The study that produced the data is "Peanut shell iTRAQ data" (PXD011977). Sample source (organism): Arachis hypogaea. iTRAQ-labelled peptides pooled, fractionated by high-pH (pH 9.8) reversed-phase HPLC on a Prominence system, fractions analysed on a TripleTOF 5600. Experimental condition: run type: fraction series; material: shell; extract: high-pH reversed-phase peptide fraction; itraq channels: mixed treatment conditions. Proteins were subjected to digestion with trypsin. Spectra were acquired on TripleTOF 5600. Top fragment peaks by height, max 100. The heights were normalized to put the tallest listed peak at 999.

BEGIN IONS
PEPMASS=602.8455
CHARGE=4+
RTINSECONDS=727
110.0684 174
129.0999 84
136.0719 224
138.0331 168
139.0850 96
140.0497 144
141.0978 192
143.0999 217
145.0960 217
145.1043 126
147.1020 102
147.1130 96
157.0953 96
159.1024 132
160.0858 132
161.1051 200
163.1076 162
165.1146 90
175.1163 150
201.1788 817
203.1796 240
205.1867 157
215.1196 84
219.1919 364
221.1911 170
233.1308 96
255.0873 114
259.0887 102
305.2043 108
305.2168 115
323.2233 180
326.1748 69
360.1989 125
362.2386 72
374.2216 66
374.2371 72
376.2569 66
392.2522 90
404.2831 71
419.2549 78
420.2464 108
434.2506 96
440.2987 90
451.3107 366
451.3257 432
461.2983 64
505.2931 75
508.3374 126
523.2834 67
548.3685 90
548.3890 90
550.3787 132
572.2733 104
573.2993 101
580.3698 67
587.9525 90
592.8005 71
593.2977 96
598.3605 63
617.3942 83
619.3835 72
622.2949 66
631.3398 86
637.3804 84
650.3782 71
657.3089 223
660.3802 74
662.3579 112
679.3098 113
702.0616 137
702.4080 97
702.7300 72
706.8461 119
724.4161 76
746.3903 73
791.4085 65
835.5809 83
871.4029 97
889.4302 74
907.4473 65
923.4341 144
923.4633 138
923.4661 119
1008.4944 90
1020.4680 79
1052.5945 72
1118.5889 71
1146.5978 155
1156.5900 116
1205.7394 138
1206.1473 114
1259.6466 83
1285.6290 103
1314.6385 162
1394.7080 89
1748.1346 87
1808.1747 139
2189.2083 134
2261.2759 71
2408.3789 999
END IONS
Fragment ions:
- y1 +K[iTRAQ8plex], 451.31
- y4^2 +VIK[iTRAQ8plex], 548.39
- b1 +[iTRAQ8plex]-S, 392.25
- b2 +M, 523.28
- b5 +RED, 923.46
- b9^2, 657.31
- b10^2 +V, 706.85
- b3-17, 662.36
- b4-17, 791.41
- b7-17, 1020.47
- p, 2408.38
Plausible peptides:
1. [iTRAQ8plex]-SMREDGGFEVIK[iTRAQ8plex]K[iTRAQ8plex] (high)
PTMs: an iTRAQ 8-plex tag on the N-terminus, an iTRAQ 8-plex tag on K12 and an iTRAQ 8-plex tag on K13 | Intensity explained: 17% | Neutral mass: 2407.353 Da